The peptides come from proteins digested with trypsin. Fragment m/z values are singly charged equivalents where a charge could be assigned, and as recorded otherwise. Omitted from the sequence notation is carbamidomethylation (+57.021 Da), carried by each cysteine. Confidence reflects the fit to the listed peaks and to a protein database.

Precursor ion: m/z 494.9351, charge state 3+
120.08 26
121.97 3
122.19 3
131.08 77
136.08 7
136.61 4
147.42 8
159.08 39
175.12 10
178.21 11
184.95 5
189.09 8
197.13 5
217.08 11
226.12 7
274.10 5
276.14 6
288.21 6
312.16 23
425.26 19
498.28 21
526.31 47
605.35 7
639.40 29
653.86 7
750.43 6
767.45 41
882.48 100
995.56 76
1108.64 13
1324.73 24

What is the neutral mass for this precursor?
1481.783 Da = 3 × (m/z − 1.00728).

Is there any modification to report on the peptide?
None to report.

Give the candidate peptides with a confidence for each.
1) SADTLLDQLTHLR | 99%

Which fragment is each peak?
{"y1": 175.12, "y2": 288.21, "y3": 425.26, "y4": 526.31, "y5": 639.40, "y6": 767.45, "y7": 882.48, "y8": 995.56, "y8^2": 498.28, "y9": 1108.64, "y10^2": 605.35, "y11": 1324.73, "b2": 159.08, "b3": 274.10, "y6-NH3": 750.43, "y11-H2O^2": 653.86, "a2": 131.08, "DT-CO internal": 189.09, "DT internal": 217.08}

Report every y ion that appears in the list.
y1, y2, y3, y4, y5, y6, y7, y8, y9, y10 and y11.

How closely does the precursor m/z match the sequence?
Referenced to the computed m/z of 494.9352, the error is -0.2 ppm.